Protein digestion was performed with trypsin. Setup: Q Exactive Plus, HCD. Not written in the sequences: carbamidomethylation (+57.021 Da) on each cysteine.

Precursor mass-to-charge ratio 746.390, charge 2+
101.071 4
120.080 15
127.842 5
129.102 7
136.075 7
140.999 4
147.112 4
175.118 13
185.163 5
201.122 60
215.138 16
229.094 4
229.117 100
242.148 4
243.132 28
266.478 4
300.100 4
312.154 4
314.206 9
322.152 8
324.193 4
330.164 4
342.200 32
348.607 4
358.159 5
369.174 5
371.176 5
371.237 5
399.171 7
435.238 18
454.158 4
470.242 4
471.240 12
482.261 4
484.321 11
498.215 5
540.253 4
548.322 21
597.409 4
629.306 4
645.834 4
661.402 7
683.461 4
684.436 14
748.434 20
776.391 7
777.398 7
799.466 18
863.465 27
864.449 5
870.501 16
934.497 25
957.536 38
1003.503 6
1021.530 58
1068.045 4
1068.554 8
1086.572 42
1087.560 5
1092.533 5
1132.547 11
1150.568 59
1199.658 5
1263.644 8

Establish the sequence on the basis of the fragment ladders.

The precursor at m/z 746.390, charge 2+, has a neutral mass of 1490.765 Da.

y series read C-terminus first; origin at water plus a proton (19.018):
y1 175.118: +156.100 = R
y2 322.152: +147.034 = M(+15.99)
y3 435.238: +113.086 = L/I
y4 548.322: +113.084 = L/I
y5 661.402: +113.080 = L/I
y6 748.434: +87.032 = S
y7 863.465: +115.031 = D
y8 934.497: +71.032 = A
y9 1021.530: +87.033 = S
y10 1150.568: +129.038 = E
y11 1263.644: +113.076 = L/I
Gap from the last y ion to MH+: 228.13 = a gap (could be D + L/I, or E + V, in either order)

b ladder from the N-terminus, baseline proton = 1.007:
b2 229.117: +228.110 = a gap (could be D + L/I, or E + V, or M + P, in either order)
b3 342.200: +113.083 = L/I
b4 471.240: +129.040 = E
b6 629.306: +158.066 = a gap (could be A + S, or G + T, in either order)

That gives [228.110]LESADSLLLM[+15.9949]R; these steps do not settle the rest. L stands for leucine or isoleucine, which have the same mass.

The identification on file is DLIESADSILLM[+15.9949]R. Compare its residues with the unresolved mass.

- DL: calculated 228.111, observed 228.110
Total: 1490.765 Da calculated, 1490.765 Da from the precursor.

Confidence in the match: 99%
Interpreted peaks:
y1	175.12
a2	201.12
IE-CO internal	215.14
b2	229.12
IE internal	243.13
IES-H2O internal	312.15
a3	314.21
y2	322.15
b3-H2O	324.19
IES internal	330.16
b3	342.20
y3-CH4SO	371.24
y3	435.24
b4	471.24
y4-CH4SO	484.32
y4	548.32
b6	629.31
y5	661.40
y6-CH4SO	684.44
y6	748.43
y7-CH4SO	799.47
y7	863.47
y8-CH4SO	870.50
y8	934.50
y9-CH4SO	957.54
y9	1021.53
y10-CH4SO	1086.57
y10	1150.57
y11-CH4SO	1199.66
y11	1263.64